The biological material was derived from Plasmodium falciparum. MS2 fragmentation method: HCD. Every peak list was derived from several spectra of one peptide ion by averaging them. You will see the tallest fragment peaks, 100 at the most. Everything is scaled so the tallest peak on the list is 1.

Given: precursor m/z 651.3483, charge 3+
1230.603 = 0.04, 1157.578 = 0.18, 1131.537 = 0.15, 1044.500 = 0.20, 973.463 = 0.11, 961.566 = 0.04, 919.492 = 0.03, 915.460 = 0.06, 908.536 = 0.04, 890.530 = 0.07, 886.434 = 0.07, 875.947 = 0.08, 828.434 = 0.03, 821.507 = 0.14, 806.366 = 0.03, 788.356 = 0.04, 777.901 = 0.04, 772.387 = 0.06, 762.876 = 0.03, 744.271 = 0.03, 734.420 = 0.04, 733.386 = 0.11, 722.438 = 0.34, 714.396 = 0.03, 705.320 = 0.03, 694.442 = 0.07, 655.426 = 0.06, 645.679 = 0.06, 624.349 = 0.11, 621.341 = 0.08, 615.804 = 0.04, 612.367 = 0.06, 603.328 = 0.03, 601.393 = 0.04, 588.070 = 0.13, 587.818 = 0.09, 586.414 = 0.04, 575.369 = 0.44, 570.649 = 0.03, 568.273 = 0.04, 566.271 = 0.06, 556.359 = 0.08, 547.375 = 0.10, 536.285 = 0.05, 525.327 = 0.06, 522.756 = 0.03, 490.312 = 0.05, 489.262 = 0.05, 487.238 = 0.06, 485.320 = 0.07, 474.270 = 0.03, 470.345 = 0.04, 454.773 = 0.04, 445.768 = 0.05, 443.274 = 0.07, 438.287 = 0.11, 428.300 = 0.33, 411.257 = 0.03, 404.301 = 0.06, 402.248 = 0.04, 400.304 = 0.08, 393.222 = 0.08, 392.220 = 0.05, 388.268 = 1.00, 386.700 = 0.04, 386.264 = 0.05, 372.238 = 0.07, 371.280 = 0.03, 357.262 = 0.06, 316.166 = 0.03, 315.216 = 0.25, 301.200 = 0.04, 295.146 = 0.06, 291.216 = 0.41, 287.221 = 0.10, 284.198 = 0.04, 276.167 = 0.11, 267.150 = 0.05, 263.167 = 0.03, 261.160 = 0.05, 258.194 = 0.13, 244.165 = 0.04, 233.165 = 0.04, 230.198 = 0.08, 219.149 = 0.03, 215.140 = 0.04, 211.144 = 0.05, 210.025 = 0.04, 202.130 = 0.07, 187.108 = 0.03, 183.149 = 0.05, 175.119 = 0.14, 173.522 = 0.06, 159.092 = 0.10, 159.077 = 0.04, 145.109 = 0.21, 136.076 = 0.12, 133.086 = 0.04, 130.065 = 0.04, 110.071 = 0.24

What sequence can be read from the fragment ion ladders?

The precursor, m/z 651.3483 with charge state 3+, has neutral mass 1951.023 Da.

y ladder, starting at 19.018 for water plus a proton, read from the C-terminus:
y1 291.216: +272.198 = K(+144.10)
y2 388.268: +97.052 = P
y3 525.327: +137.059 = H
y ion 772.387: +247.060 = an unread stretch
y ion 886.434: +114.047 = N
y ion 973.463: +87.029 = S
y ion 1044.500: +71.037 = A
y ion 1131.537: +87.037 = S
y ion 1230.603: +99.066 = V
Subtracting the last y ion from MH+: 721.43 = an unread stretch

b series, reading in from the N-terminus, initial value a proton (1.007):
b1 202.130: +201.123 = G with the terminal +144.10
b2 315.216: +113.086 = L/I
b3 428.300: +113.084 = L/I
b4 575.369: +147.069 = F
b5 722.438: +147.069 = F
b6 821.507: +99.069 = V
b7 908.536: +87.029 = S

That gives (itraq4)-GLLFFVSASN(247.060 Da)HPK(itraq4); these steps do not settle the rest. L stands for leucine or isoleucine, which have the same mass.

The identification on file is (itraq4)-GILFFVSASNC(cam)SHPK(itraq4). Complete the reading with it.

The gap of 247.060 is C(cam)S, calculated 247.063.
Total: 1951.023 Da calculated, 1951.023 Da from the precursor.

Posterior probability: 0.99
Marked peaks: {"y1": 291.216, "y2": 388.268, "y3": 525.327, "y3(2+)": 263.167, "y5": 772.387, "y5(2+)": 386.700, "y6": 886.434, "y7": 973.463, "y7(2+)": 487.238, "y8": 1044.500, "y8(2+)": 522.756, "y9": 1131.537, "y9(2+)": 566.271, "y10": 1230.603, "y10(2+)": 615.804, "y12(2+)": 762.876, "b1": 202.130, "b2": 315.216, "b3": 428.300, "b4": 575.369, "b5": 722.438, "b6": 821.507, "b7": 908.536, "b7-18": 890.530, "b8-18": 961.566, "a2": 287.221, "a3": 400.304, "a4": 547.375, "a5": 694.442, "precursor-17(3+)": 645.679, "SA internal": 159.077, "VS internal": 187.108, "LF-28 internal": 233.165, "LF internal": 261.160, "FF-28 internal": 267.150, "FF internal": 295.146, "imm. H": 110.071, "cleaved tag": 145.109}